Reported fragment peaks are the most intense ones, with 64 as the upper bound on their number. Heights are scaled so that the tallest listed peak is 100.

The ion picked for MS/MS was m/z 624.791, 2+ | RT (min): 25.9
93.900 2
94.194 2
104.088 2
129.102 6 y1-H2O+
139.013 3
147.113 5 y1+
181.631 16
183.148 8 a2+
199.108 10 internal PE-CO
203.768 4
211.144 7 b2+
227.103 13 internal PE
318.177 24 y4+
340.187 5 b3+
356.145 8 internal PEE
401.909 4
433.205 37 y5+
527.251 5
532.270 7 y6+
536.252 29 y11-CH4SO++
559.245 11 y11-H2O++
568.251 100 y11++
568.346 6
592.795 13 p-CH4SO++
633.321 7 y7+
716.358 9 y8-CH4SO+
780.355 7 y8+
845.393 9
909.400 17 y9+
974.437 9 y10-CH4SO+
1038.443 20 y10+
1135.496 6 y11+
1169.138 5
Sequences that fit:
- LPEEM(ox)TVN(deam)GGGK [0.99]
Modified residues: oxidation on M5 and deamidation on N8 | Calculated monoisotopic mass: 1247.5704 Da | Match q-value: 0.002

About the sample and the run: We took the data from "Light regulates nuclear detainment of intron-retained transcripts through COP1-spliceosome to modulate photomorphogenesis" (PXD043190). Sample organism: Arabidopsis thaliana. Conditions of this sample: genotype: DCS2 overexpression (YFP tag); treatment: immunoprecipitation bait DCS2 (YFP tag). Enzyme used for proteolysis: trypsin. Note that the data were acquired on Orbitrap Fusion with HCD fragmentation.